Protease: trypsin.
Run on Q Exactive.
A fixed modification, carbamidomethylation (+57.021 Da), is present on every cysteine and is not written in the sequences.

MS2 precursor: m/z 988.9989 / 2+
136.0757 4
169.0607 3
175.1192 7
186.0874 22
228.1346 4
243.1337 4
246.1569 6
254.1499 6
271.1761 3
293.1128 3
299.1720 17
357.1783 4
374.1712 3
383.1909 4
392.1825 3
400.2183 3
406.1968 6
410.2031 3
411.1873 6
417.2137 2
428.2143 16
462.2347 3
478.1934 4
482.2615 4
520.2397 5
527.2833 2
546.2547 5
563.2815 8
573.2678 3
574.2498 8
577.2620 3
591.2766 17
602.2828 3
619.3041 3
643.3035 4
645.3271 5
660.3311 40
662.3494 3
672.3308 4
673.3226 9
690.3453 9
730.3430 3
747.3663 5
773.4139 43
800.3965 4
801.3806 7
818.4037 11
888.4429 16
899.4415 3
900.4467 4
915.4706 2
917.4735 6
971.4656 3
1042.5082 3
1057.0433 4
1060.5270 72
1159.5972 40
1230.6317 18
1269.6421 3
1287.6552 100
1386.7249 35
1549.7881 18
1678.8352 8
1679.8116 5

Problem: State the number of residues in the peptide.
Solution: Number of residues: 19.

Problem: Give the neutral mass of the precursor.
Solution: Subtract 1.00728 from the m/z and multiply the result by 2: 1975.983 Da.

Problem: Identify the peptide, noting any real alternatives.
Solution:
  ANIEYVGAVATDLPSTEAR (0.98)

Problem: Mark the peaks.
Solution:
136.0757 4 immonium Y
169.0607 3 b2-NH3
175.1192 7 y1
186.0874 22 b2
228.1346 4 int(NI)
243.1337 4 int(IE)
246.1569 6 y2
254.1499 6 none
271.1761 3 a3
293.1128 3 int(EY)
299.1720 17 b3
357.1783 4 int(NIE)
374.1712 3 int(EYV-H2O)
383.1909 4 none
392.1825 3 int(EYV)
400.2183 3 a4
406.1968 6 int(IEY)
410.2031 3 b4-H2O
411.1873 6 b4-NH3
417.2137 2 none
428.2143 16 b4
462.2347 3 none
478.1934 4 none
482.2615 4 none
520.2397 5 int(NIEY)
527.2833 2 none
546.2547 5 y5-NH3
563.2815 8 y5
573.2678 3 b5-H2O
574.2498 8 b5-NH3
577.2620 3 none
591.2766 17 b5
602.2828 3 none
619.3041 3 none
643.3035 4 y6-NH3
645.3271 5 none
660.3311 40 y6
662.3494 3 a6
672.3308 4 b6-H2O
673.3226 9 b6-NH3
690.3453 9 b6
730.3430 3 b7-NH3
747.3663 5 b7
773.4139 43 y7
800.3965 4 b8-H2O
801.3806 7 b8-NH3
818.4037 11 b8
888.4429 16 y8
899.4415 3 none
900.4467 4 b9-NH3
915.4706 2 none
917.4735 6 b9
971.4656 3 none
1042.5082 3 y10-H2O
1057.0433 4 none
1060.5270 72 y10
1159.5972 40 y11
1230.6317 18 y12
1269.6421 3 y13-H2O
1287.6552 100 y13
1386.7249 35 y14
1549.7881 18 y15
1678.8352 8 y16
1679.8116 5 none

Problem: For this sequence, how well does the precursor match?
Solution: Referenced to the computed m/z of 988.9998, the error is -0.9 ppm.